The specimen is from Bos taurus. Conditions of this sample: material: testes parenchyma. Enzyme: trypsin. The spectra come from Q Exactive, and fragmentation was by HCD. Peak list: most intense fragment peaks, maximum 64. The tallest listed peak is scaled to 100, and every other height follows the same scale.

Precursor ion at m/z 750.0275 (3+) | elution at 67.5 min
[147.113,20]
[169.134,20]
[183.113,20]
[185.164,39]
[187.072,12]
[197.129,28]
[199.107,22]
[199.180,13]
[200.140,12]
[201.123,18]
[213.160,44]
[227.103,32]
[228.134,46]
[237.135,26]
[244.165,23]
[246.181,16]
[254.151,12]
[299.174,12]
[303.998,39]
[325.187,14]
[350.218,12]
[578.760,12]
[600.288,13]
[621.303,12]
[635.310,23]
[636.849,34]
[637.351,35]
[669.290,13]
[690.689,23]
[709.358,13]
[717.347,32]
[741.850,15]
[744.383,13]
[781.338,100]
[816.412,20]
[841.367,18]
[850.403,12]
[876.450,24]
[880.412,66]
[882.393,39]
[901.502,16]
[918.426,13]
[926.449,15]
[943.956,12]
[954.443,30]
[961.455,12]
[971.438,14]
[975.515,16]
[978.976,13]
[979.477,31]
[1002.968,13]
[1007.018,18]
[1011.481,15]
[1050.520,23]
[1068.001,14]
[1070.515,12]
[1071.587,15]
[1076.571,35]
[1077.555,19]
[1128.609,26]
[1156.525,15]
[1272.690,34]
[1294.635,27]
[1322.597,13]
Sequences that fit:
#1 INASM[Oxidation]NGHLPFAVVGSM[Oxidation]DEVK, 0.99
Elemental formula: C96H154N26O32S2 | Theoretical neutral mass: 2247.0664 Da | Precursor mass error: -2.5 ppm | Cleavages seen: 11 of 20 | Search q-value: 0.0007 | Species: Bos taurus | Precursor neutral mass: 2247.061 Da
Matched peaks: y1 147.113, y2 246.181, y7 781.338, y8 880.412, y9 979.477, y10 1050.520, y12 1294.635, y20++ 1068.001, b2 228.134, b3 299.174, b8 841.367, b9 954.443, b12++ 635.310, y7-CH4SO 717.347, y8-CH4SO 816.412, y9-H2O 961.455, a2 200.140, a9 926.449